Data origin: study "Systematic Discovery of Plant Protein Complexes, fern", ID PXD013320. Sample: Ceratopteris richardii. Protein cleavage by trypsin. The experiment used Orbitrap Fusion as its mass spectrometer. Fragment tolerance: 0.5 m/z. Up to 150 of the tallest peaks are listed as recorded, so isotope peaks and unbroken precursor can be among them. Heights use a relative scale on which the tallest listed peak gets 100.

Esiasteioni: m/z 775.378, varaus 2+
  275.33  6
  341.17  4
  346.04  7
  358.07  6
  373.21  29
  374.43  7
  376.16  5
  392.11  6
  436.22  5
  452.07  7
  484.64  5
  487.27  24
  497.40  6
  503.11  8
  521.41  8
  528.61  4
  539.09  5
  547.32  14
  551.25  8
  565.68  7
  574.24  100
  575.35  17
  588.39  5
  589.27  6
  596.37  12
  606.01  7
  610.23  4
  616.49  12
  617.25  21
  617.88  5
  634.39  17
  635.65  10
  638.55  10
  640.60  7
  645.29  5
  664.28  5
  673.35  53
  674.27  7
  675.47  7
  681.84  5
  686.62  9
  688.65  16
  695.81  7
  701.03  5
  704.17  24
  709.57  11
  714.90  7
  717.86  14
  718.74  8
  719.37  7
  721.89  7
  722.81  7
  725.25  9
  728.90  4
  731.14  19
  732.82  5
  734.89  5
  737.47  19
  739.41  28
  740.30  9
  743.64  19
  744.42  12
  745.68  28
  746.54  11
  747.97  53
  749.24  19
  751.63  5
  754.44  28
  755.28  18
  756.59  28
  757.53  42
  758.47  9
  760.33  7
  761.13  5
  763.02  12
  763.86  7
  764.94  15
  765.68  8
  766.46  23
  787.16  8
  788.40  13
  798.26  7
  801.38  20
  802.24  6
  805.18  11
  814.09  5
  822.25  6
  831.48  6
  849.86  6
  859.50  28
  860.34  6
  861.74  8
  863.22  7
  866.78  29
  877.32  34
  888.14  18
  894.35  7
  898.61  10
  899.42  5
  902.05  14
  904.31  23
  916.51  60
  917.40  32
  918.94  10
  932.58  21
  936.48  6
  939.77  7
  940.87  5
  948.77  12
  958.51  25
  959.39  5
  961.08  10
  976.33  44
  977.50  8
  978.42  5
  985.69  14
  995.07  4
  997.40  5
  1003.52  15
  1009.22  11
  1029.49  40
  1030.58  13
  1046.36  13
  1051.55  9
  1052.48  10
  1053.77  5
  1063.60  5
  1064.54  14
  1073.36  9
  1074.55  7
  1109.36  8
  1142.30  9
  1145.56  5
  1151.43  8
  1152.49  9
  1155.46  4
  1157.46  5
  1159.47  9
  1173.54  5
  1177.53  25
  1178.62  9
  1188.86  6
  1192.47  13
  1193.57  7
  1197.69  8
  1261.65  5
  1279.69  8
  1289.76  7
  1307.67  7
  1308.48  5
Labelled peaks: 373.21 y3 +PTR | 487.27 y4 +N | 574.24 y5 +S | 673.35 y6 +V | 801.38 y8 +GA | 916.51 y9 +D | 1029.49 y10 +L | 1192.47 y11 +Y | 1307.67 y12 +D | 358.07 b3 +ELD | 634.39 b5 +YL | 749.24 b6 +D | 877.32 b8 +GA | 976.33 b9 +V | 1063.60 b10 +S | 1177.53 b11 +N | 503.11 b4-H2O | 788.40 b7-H2O | 958.51 b9-H2O | 1159.47 b11-H2O | 766.46 precursor-H2O²⁺ | 575.35 y5 isotope | 674.27 y6 isotope | 802.24 y8 isotope | 917.40 y9 isotope | 959.39 b9-H2O isotope | 977.50 b9 isotope | 1030.58 y10 isotope | 1178.62 b11 isotope | 1193.57 y11 isotope | 1308.48 y12 isotope
Putative IDs:
#1 ELDYLDGAVSNPTR (prob. 0.99)
Modifications: none
Intensity explained: 36%
Bond coverage: 9 of 13
Source protein: Phosphoglycerate kinase (KP509_10G078900, A0A8T2TYZ2)
Species: Ceratopteris richardii
Observed mass: 1548.741 Da